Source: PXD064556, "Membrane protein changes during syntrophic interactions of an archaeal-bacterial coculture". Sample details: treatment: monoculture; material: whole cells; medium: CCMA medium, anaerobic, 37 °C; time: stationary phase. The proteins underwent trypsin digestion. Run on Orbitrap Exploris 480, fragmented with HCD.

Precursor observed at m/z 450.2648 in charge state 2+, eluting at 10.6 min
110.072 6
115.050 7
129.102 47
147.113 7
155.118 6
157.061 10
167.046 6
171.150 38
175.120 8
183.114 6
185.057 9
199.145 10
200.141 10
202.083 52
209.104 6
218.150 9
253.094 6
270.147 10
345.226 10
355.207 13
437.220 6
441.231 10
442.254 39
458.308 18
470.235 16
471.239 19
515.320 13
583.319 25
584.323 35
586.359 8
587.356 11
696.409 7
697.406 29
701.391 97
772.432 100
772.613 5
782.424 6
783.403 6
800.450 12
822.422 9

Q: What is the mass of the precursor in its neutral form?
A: 898.515 Da = 2 × (m/z − 1.00728).

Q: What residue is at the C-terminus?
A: K (lysine).

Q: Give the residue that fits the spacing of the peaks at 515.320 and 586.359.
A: The residue mass of alanine (A) is 71.037, which matches the gap of 71.039.

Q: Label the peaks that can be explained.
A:
  701.391 y7
  129.102 y1-H2O
  171.150 a2
  515.320 y5
  800.450 y8
  200.141 y2-H2O
  199.145 b2
  218.150 y2
  586.359 y6
  147.113 y1

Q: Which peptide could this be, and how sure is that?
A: VVDAPVTAK (99%)